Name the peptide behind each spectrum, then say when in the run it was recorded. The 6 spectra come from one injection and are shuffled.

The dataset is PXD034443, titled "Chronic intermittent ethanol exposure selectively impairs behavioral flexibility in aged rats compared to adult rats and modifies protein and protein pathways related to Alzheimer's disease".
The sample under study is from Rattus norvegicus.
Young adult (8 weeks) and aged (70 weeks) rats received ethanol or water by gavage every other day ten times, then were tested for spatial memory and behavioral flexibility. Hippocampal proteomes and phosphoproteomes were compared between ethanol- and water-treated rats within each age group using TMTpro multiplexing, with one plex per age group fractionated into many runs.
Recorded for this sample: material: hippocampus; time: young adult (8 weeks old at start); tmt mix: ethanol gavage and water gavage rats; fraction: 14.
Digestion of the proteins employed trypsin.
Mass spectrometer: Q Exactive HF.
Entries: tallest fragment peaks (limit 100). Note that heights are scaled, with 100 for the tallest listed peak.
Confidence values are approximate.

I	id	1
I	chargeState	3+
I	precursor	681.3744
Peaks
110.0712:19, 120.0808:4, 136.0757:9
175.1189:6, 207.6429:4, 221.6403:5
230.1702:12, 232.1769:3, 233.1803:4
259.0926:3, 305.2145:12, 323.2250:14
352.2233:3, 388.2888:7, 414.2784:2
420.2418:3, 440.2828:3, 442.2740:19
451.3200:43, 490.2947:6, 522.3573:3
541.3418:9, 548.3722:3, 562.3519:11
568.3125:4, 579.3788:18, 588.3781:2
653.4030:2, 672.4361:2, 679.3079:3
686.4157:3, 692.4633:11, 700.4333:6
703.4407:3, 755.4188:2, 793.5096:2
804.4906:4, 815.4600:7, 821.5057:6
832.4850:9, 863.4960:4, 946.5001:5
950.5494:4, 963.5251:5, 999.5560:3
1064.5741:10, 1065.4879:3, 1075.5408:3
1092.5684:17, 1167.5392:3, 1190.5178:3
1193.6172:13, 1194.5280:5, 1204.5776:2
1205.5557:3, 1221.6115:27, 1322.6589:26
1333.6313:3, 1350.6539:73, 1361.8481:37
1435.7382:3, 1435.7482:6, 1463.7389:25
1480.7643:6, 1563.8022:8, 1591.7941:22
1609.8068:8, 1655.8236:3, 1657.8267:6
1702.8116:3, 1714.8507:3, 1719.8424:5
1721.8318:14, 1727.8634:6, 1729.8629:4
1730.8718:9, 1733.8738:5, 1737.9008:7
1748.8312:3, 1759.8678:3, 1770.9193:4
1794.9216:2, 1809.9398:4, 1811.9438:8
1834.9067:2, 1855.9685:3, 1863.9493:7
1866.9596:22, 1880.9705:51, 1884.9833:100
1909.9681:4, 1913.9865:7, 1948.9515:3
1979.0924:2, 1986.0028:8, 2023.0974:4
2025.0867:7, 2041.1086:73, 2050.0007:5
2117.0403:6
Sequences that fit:
  [TMTpro]-RIEEMEEELQK[TMTpro] | 0.99
Fragment matches:
305.21,tag ion
352.22,b(3)(2+)
451.32,y(1)
562.35,y(2)-NH3
579.38,y(2)
686.42,b(3)-NH3
692.46,y(3)
703.44,b(3)
804.49,a(4)
815.46,b(4)-NH3
821.51,y(4)
832.49,b(4)
946.50,b(5)-NH3
950.55,y(5)
963.53,b(5)
1064.57,a(6)
1075.54,b(6)-NH3
1092.57,b(6)
1193.62,a(7)
1204.58,b(7)-NH3
1221.61,b(7)
1322.66,y(8)-NH3
1333.63,b(8)-NH3
1350.65,b(8)
1435.74,a(9)
1463.74,b(9)
1563.80,y(10)-H2O
1591.79,b(10)
Recorded at 57.4 min

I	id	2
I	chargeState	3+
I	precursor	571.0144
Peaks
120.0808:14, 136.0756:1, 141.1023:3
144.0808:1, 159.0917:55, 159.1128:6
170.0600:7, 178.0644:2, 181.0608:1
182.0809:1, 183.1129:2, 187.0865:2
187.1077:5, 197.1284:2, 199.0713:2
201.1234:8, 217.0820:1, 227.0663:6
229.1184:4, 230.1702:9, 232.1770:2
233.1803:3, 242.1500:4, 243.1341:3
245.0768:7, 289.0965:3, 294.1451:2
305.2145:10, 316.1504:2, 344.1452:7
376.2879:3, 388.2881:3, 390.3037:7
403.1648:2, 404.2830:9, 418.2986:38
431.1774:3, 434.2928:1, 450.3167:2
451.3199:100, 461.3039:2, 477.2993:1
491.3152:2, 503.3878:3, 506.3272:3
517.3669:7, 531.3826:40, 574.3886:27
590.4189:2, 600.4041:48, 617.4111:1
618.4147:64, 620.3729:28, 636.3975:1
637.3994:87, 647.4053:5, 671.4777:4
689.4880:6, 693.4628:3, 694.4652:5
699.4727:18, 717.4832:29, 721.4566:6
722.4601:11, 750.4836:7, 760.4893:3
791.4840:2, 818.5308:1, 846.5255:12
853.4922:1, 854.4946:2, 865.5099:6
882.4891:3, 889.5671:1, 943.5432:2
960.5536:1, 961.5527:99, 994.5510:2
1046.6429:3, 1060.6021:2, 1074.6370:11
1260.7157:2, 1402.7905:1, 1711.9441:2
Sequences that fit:
  [TMTpro]-LISVEDLWK[TMTpro] | 0.99
Fragment matches:
159.09,imm(W)
159.11,int SV-CO
183.11,int IS-H2O
187.11,int SV
201.12,int IS
217.08,int ED-CO
227.07,int ED-H2O
229.12,int VE
245.08,int ED
305.21,tag ion
316.15,int SVE
344.15,int VED
390.30,a(1)
418.30,b(1)
431.18,int SVED
434.29,y(1)-NH3
451.32,y(1)
503.39,a(2)
531.38,b(2)
590.42,a(3)
600.40,b(3)-H2O
618.41,b(3)
620.37,y(2)-NH3
637.40,y(2)
689.49,a(4)
699.47,b(4)-H2O
717.48,b(4)
750.48,y(3)
818.53,a(5)
846.53,b(5)
865.51,y(4)
943.54,b(6)-H2O
961.55,b(6)
994.55,y(5)
1046.64,a(7)
1074.64,b(7)
1260.72,b(8)
Recorded at 94.1 min

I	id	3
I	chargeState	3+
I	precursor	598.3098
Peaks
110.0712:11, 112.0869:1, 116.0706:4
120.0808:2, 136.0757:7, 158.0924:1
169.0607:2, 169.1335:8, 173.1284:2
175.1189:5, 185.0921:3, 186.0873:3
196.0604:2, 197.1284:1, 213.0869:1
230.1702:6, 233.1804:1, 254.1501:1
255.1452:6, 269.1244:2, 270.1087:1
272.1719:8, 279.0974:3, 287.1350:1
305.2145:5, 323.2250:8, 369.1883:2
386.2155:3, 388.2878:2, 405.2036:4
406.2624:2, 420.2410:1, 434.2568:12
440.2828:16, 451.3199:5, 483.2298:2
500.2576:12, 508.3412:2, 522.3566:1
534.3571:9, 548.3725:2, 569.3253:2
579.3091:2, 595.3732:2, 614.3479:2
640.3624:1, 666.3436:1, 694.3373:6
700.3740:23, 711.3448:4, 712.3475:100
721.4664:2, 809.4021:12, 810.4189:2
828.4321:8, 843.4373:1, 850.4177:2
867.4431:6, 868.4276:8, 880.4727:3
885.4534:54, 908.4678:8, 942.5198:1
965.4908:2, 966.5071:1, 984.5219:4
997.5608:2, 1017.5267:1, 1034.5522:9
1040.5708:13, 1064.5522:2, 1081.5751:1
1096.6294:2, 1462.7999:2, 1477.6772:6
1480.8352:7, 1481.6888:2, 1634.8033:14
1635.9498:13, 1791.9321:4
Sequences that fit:
  [TMTpro]-EYDPVGQTVNNPR | 0.99
Fragment matches:
112.09,imm(R-NH3)
136.08,imm(Y)
158.09,y(1)-NH3
169.13,int PV-CO
175.12,y(1)
185.09,int DP-CO
186.09,int GQ
197.13,int PV
213.09,int DP
254.15,int PVG
255.15,y(2)-NH3
269.12,int GQT-H2O
272.17,y(2)
279.10,int YD
287.14,int GQT
305.21,tag ion
369.19,y(3)-NH3
386.22,y(3)
406.26,a(1)
434.26,b(1)
483.23,y(4)-NH3
500.26,y(4)
569.33,a(2)
579.31,b(2)-H2O
694.34,b(3)-H2O
700.37,y(6)
712.35,b(3)
809.40,b(4)
810.42,y(7)-H2O
828.43,y(7)
867.44,y(8)-H2O
868.43,y(8)-NH3
880.47,a(5)
885.45,y(8)
908.47,b(5)
965.49,b(6)
966.51,y(9)-H2O
984.52,y(9)
1064.55,y(10)-NH3
1081.58,y(10)
Recorded at 43.1 min

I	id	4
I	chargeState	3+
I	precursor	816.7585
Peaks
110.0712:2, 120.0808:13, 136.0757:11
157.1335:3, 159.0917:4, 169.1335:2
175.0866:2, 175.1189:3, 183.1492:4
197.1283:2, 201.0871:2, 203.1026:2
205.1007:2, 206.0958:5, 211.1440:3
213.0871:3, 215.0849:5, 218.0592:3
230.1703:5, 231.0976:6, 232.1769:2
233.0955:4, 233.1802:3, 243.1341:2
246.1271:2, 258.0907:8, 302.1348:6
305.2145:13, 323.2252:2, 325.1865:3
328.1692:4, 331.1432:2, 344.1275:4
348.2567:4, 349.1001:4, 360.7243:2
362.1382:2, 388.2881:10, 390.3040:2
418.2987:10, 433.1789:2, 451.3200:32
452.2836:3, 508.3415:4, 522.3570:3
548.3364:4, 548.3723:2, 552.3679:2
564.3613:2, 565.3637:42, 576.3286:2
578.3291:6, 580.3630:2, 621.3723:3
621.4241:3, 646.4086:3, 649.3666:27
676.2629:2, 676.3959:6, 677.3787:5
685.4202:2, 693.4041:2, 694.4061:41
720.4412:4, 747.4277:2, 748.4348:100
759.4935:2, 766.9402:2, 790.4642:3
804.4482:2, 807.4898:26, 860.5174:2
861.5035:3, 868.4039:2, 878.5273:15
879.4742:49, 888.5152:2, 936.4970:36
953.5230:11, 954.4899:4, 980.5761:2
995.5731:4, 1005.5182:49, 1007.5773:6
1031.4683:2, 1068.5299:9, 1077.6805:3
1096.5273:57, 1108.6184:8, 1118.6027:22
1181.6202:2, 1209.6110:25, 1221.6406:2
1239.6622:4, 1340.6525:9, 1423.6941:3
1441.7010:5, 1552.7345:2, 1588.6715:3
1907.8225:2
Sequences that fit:
  [TMTpro]-IC[Carbamidomethyl]AVMGC[Carbamidomethyl]IMTEALENK[TMTpro] | 0.99
Fragment matches:
201.09,int EA
203.10,int TE-CO
205.10,int MT-CO
213.09,int TE-H2O
215.08,int MT-H2O
218.06,int GC[Carbamidomethyl]
231.10,int TE
233.10,int MT
243.13,int LE
302.13,int TEA
305.21,tag ion
331.14,int C[Carbamidomethyl]AV
344.13,int MTE-H2O
349.10,int MGC[Carbamidomethyl]
362.14,int MTE
390.30,a(1)
418.30,b(1)
433.18,int MTEA
451.32,y(1)
548.34,y(2)-NH3
565.36,y(2)
578.33,b(2)
621.37,a(3)
649.37,b(3)
676.40,y(3)-H2O
677.38,y(3)-NH3
694.41,y(3)
720.44,a(4)
748.43,b(4)
790.46,y(4)-NH3
807.49,y(4)
860.52,y(5)-H2O
861.50,y(5)-NH3
878.53,y(5)
879.47,b(5)
936.50,b(6)
1007.58,y(6)
1068.53,a(7)
1096.53,b(7)
1108.62,y(7)
1181.62,a(8)
1209.61,b(8)
1221.64,y(8)-H2O
1239.66,y(8)
1340.65,b(9)
1423.69,b(10)-H2O
1441.70,b(10)
1552.73,b(11)-H2O
Recorded at 102.2 min

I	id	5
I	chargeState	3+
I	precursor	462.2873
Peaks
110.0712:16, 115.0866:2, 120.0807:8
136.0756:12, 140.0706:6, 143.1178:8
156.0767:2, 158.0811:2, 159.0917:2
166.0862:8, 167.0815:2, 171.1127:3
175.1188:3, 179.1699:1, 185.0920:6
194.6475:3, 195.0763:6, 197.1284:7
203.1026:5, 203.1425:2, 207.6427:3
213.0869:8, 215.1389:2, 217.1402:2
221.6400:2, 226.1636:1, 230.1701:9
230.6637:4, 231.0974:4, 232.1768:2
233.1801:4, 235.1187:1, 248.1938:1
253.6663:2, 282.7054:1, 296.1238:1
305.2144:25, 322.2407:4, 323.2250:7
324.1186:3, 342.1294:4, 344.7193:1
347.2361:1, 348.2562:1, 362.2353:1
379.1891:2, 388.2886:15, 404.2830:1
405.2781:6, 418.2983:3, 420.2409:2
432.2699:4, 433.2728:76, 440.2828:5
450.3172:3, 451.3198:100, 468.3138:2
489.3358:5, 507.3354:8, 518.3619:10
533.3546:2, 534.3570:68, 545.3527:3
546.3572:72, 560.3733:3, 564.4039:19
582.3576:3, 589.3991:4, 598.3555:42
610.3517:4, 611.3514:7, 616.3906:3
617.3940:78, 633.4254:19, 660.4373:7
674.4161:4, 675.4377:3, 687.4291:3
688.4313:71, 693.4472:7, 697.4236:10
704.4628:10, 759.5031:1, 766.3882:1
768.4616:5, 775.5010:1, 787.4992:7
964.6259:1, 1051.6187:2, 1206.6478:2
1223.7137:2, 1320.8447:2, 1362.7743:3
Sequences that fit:
  [TMTpro]-QIAAVM[Oxidation]K[TMTpro] | 0.99
Fragment matches:
143.12,int AV-CO
171.11,int AV
226.16,y(1)(2+)
305.21,tag ion
405.28,a(1)
433.27,b(1)
451.32,y(1)
518.36,a(2)
534.36,y(2)-CH4SO
546.36,b(2)
589.40,a(3)
598.36,y(2)
617.39,b(3)
633.43,y(3)-CH4SO
660.44,a(4)
688.43,b(4)
697.42,y(3)
704.46,y(4)-CH4SO
759.50,a(5)
768.46,y(4)
775.50,y(5)-CH4SO
787.50,b(5)
Recorded at 47.8 min

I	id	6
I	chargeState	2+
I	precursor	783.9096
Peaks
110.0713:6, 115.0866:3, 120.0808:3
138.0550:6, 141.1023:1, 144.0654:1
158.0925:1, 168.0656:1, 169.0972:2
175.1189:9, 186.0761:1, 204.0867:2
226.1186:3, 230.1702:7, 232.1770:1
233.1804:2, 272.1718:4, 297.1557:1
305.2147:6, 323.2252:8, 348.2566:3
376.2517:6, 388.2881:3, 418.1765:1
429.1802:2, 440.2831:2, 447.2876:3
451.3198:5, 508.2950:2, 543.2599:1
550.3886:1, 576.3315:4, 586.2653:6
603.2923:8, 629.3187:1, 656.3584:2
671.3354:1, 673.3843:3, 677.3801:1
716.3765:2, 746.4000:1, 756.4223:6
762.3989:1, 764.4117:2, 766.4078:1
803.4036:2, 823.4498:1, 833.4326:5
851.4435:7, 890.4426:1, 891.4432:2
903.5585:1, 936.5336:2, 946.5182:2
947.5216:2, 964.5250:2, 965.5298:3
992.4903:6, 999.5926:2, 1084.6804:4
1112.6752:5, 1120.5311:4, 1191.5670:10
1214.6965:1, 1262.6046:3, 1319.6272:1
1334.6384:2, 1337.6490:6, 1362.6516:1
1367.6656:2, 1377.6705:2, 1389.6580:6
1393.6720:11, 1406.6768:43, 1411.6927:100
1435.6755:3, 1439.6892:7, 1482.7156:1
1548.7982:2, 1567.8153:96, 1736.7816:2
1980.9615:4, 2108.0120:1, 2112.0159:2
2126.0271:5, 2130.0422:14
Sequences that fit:
  [TMTpro]-AAETSSIPAMER | 0.99
Fragment matches:
158.09,y(1)-NH3
175.12,y(1)
305.21,tag ion
348.26,a(1)
376.25,b(1)
418.18,y(3)-NH3
447.29,b(2)
576.33,b(3)
586.27,y(5)-NH3
603.29,y(5)
677.38,b(4)
716.38,y(6)
746.40,b(5)-H2O
764.41,b(5)
803.40,y(7)
823.45,a(6)
833.43,b(6)-H2O
851.44,b(6)
890.44,y(8)
891.44,y(8) isotope
936.53,a(7)
946.52,b(7)-H2O
947.52,b(7)-H2O isotope
964.53,b(7)
1120.53,y(10)
1191.57,y(11)
Recorded at 44.4 min